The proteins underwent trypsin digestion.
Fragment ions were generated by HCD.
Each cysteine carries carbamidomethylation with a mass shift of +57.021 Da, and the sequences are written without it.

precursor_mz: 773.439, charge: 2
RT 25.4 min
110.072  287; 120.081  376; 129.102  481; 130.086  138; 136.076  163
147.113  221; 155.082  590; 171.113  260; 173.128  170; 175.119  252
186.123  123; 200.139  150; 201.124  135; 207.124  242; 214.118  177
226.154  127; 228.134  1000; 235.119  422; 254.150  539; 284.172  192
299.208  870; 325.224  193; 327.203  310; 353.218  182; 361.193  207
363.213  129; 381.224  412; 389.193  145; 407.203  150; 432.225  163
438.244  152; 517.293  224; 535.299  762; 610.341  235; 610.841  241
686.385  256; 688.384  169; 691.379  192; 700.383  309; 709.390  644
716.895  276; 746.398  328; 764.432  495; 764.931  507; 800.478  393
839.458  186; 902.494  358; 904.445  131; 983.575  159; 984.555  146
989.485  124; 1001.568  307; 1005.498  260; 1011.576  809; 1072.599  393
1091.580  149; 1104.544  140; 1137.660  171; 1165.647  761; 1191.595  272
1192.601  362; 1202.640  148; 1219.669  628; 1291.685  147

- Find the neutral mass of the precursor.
  The calculation (m/z − 1.00728) × 2 returns 1544.863 Da.

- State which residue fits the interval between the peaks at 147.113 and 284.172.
  The gap comes to 137.059. The residue that fits is histidine (H), residue mass 137.059.

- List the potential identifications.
  LGGVFAVRPNPGPHK 99%

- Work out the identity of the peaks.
  110.072 immonium H, 120.081 immonium F, 129.102 y1-18, 130.086 y1-17, 147.113 y1, 155.082 PG internal, 171.113 b2, 200.139 a3, 207.124 PH-28 internal, 214.118 GGV internal, 228.134 b3, 235.119 PH internal, 284.172 y2, 299.208 a4, 327.203 b4, 363.213 y3-18, 381.224 y3, 389.193 PGPH internal, 438.244 y4, 535.299 y5, 610.341 y11^2, 610.841 y11^2 isotope, 688.384 y13^2, 691.379 b14-18^2, 700.383 b14^2, 716.895 y14^2, 746.398 y7, 764.432 precursor-18^2, 764.931 precursor-18^2 isotope, 800.478 b8, 902.494 y8, 983.575 a10, 1001.568 y9, 1011.576 b10, 1072.599 y10, 1137.660 a12, 1165.647 b12, 1202.640 y11-17, 1219.669 y11

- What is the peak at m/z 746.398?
  The peak at m/z 746.398 is y7: the last 7 residues (PNPGPHK), charge 1+.

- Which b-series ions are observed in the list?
  b2, b3, b4, b8, b10, b12 and b14.